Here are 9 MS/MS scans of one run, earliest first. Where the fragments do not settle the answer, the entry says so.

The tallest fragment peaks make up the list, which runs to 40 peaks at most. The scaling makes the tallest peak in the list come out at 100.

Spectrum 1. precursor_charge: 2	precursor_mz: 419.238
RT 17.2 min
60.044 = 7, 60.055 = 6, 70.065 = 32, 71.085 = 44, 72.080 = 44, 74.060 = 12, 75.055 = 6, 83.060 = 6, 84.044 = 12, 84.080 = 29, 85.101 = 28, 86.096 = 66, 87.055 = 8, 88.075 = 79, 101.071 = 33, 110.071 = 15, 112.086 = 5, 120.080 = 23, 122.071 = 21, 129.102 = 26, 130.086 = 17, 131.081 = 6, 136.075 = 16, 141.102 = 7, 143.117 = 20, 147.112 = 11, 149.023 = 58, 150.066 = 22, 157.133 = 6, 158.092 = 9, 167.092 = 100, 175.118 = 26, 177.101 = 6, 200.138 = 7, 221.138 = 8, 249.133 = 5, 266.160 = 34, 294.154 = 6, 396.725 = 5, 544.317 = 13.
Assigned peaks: nothing assigned
Rank 1: unassigned

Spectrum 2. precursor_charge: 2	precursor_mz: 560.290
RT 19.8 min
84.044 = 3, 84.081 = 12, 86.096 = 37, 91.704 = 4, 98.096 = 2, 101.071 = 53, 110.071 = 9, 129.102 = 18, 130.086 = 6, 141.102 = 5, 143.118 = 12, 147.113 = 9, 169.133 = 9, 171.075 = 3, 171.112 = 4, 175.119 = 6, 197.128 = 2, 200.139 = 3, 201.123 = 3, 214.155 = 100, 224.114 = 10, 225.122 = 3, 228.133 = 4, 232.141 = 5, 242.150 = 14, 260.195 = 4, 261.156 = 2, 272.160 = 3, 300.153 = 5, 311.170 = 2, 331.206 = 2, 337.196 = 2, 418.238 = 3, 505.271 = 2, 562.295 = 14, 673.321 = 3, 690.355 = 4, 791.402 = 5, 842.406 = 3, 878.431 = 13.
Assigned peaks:
mz,ion
84.044,Q-NH3 immonium
86.096,L/I immonium
101.071,a1
175.119,y1
201.123,int LS
214.155,a2
232.141,y2
242.150,b2
311.170,b3-H2O
331.206,y3
418.238,y4
505.271,y5
562.295,y6
673.321,y7-NH3
690.355,y7
791.402,y8
878.431,y9
Rank 1: [Carbamidomethyl]-ALSTQGSSVGR
Match confidence: leaning
Other contenders: -

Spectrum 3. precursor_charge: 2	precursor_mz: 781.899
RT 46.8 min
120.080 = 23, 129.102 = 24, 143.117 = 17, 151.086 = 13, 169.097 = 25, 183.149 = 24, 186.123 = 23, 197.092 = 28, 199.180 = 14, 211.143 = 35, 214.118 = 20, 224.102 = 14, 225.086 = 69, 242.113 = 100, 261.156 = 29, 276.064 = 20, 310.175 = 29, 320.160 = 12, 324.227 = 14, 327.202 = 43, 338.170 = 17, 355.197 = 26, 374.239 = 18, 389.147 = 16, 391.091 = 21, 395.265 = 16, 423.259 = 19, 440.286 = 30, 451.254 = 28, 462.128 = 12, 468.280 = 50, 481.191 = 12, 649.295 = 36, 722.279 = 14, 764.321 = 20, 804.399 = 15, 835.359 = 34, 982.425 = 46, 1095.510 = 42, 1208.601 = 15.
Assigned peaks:
mz,ion
120.080,F immonium
129.102,y1-H2O
183.149,int PL-CO
211.143,int PL
214.118,a2
224.102,b2-H2O
242.113,b2
261.156,y2
276.064,int DC[Carbamidomethyl]
324.227,int PLI
327.202,a3
355.197,b3
374.239,y3
389.147,int C[Carbamidomethyl]DL
391.091,int DC[Carbamidomethyl]D
440.286,a4
462.128,int ADC[Carbamidomethyl]D
468.280,b4
649.295,y5
764.321,y6
835.359,y7
982.425,y8
1095.510,y9
1208.601,y10
Rank 1: [Carbamidomethyl]-SPLIIFADC[Carbamidomethyl]DLNK
Match confidence: leaning
Other contenders: -

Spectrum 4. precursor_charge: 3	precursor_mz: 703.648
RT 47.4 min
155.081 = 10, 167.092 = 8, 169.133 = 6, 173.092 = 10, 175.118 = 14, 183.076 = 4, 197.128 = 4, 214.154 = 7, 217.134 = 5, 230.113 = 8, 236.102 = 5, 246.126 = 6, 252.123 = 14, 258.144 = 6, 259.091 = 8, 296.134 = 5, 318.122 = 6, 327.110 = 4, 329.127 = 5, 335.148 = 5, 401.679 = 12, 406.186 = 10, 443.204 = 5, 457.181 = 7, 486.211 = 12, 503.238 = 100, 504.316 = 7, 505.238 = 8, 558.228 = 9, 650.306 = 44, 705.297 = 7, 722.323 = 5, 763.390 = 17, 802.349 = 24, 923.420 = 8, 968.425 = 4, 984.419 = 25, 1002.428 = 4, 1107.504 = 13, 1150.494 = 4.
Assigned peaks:
mz,ion
173.092,a2
175.118,y1
183.076,b2-H2O
252.123,y4++
296.134,int TH[Carbamidomethyl]
318.122,y2-NH3
329.127,int PAC[Carbamidomethyl]
335.148,y2
406.186,y3
443.204,int FTH[Carbamidomethyl]
457.181,int H[Carbamidomethyl]FD
486.211,y4-NH3
503.238,y4
558.228,int TH[Carbamidomethyl]FD
650.306,y5
722.323,b6-H2O
763.390,y6
802.349,int PFTH[Carbamidomethyl]FD
923.420,y7
984.419,b8-H2O
1002.428,b8
1107.504,y9
Rank 1: EAPFTH[Carbamidomethyl]FDPSC[Carbamidomethyl]LFPAC[Carbamidomethyl]R
Match confidence: doubtful
Other contenders: [Carbamidomethyl]-EAPFTHFDPSC[Carbamidomethyl]LFPAC[Carbamidomethyl]R (doubtful)

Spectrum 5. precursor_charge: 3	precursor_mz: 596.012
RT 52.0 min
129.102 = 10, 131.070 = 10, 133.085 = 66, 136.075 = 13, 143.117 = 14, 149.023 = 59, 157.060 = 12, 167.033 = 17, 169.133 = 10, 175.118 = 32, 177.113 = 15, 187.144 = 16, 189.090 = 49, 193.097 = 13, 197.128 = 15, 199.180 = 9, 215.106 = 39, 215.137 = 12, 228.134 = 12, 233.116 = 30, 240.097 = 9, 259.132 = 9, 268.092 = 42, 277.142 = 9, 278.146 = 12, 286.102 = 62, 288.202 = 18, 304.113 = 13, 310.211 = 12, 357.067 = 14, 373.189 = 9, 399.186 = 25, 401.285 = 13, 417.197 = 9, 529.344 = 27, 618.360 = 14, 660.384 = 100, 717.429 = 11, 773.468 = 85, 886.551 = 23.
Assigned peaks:
mz,ion
129.102,y1-H2O
618.360,y5
717.429,y6
Rank 1: [Carbamidomethyl]-KLDILSNDLVINMLK
Match confidence: doubtful
Other contenders: KLDILSND[Carbamidomethyl]LVINMLK (doubtful)

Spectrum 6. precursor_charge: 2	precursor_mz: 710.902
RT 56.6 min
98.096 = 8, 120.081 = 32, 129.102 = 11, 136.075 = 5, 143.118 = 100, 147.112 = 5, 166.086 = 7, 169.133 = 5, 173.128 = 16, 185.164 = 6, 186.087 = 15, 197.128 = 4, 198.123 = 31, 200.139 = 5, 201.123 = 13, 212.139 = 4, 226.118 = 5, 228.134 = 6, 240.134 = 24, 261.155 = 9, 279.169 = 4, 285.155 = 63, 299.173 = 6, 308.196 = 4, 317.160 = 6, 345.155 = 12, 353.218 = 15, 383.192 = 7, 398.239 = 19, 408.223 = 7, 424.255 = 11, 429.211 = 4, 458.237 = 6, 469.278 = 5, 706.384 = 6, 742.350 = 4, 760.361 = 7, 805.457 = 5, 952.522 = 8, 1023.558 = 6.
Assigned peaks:
mz,ion
120.081,F immonium
129.102,y1-H2O
143.118,a1
147.112,y1
186.087,int AN
200.139,int NL-CO
228.134,int NL
261.155,y2
285.155,b2
299.173,int NLA
398.239,b3
408.223,y3
469.278,b4
706.384,y6
805.457,y7
952.522,y8
1023.558,y9
Rank 1: [Carbamidomethyl]-LNLAFVANLFNK
Match confidence: leaning
Other contenders: -

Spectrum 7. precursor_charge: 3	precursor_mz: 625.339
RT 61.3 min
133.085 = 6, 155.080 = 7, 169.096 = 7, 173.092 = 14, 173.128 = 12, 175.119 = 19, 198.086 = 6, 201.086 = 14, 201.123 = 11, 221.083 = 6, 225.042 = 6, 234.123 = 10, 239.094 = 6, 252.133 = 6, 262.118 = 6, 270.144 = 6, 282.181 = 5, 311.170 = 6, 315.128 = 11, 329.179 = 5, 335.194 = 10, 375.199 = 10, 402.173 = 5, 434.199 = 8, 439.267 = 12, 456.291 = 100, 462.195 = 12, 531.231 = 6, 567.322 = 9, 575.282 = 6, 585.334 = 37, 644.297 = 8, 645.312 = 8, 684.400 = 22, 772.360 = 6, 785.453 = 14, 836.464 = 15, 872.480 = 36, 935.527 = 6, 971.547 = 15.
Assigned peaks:
mz,ion
169.096,int PA
173.092,a2
173.128,int SI-CO
175.119,y1
201.086,b2
201.123,int SI
234.123,int NF-CO
262.118,int NF
282.181,int PAL
311.170,int IQS-H2O
315.128,b3
329.179,int IQS
375.199,int NFI
434.199,a4
439.267,y4-NH3
456.291,y4
462.195,b4
567.322,y5-H2O
575.282,b5
585.334,y5
684.400,y6
772.360,b7-H2O
785.453,y7
872.480,y8
971.547,y9
Rank 1: AENFIQSIVSTVEPALR
Match confidence: confident
Other contenders: -
Chemical formula: C83H136N22O27
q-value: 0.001
Termini: one end was not made by the enzyme

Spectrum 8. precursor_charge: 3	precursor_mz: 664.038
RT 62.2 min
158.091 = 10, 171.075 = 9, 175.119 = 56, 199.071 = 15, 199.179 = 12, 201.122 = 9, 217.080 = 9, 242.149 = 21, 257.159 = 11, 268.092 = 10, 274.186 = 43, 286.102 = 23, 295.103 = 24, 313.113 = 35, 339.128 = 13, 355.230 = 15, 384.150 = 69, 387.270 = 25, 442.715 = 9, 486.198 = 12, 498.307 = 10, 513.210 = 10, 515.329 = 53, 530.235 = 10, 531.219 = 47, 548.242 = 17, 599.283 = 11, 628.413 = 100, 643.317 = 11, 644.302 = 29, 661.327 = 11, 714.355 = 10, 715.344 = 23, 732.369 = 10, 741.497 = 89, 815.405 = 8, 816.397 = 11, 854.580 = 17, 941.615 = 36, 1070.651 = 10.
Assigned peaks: nothing assigned
Rank 1: unidentified

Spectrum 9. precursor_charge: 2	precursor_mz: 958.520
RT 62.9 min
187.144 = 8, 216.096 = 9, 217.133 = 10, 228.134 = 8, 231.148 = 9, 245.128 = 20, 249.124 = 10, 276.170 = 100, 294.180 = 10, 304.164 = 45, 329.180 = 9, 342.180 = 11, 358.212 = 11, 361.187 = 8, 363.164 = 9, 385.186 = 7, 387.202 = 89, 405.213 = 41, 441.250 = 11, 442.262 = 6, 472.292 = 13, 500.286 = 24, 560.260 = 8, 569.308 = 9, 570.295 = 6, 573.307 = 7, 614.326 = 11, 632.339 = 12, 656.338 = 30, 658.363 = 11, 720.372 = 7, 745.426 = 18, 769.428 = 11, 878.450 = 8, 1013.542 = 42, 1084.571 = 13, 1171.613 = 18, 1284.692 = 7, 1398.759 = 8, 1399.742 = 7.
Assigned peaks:
mz,ion
216.096,int SQ
217.133,int PF-CO
228.134,int LN
245.128,int PF
249.124,int FT
276.170,a2
294.180,y2
304.164,b2
329.180,int TLN
358.212,int PFI
363.164,int SQF
387.202,b3-H2O
405.213,b3
441.250,y3
442.262,int TLNL
500.286,b4-H2O
569.308,y4
614.326,b5-H2O
632.339,b5
656.338,y5
720.372,int PFISQF
745.426,b6
769.428,y6
1013.542,y8
1084.571,y9
1171.613,y10
1284.692,y11
Rank 1: [Carbamidomethyl]-VFTLNLSAPFISQFFK
Match confidence: leaning
Other contenders: -

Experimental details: Sample details: genotype: wild type. The protease here was trypsin. Fragmentation was carried out by HCD.